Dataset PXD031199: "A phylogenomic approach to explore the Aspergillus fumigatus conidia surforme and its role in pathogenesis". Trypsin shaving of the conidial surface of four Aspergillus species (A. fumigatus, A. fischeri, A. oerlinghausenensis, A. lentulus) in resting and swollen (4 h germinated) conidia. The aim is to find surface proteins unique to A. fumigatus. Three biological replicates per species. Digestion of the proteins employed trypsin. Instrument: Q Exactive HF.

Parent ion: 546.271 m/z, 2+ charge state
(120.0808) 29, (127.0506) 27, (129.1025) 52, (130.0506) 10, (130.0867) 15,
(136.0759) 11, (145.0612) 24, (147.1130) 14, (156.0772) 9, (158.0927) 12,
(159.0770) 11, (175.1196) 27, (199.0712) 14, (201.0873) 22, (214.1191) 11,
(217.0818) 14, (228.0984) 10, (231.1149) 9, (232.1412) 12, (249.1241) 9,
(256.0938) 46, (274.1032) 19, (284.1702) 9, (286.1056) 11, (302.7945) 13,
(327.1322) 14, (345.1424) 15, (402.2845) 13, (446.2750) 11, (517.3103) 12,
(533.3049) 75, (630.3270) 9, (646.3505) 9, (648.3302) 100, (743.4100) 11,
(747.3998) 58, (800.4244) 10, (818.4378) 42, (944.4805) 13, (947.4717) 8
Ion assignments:
175.1196	y1 +R
232.1412	y2 +G
446.2750	y4 +TL
533.3049	y5 +S
648.3302	y6 +D
747.3998	y7 +V
818.4378	y8 +A
947.4717	y9 +E
145.0612	b2 +GS
274.1032	b3 +E
345.1424	b4 +A
158.0927	y1-17
630.3270	y6-18
800.4244	y8-18
127.0506	b2-18
256.0938	b3-18
327.1322	b4-18
199.0712	SE-18 internal
201.0873	EA internal
217.0818	SE internal
Top candidate: GSEAVDSTLGR
Probability correct: 0.99
Calculated mass: 1090.5255 Da | Bonds covered: 8 of 10 | Neutral mass: 1090.527 Da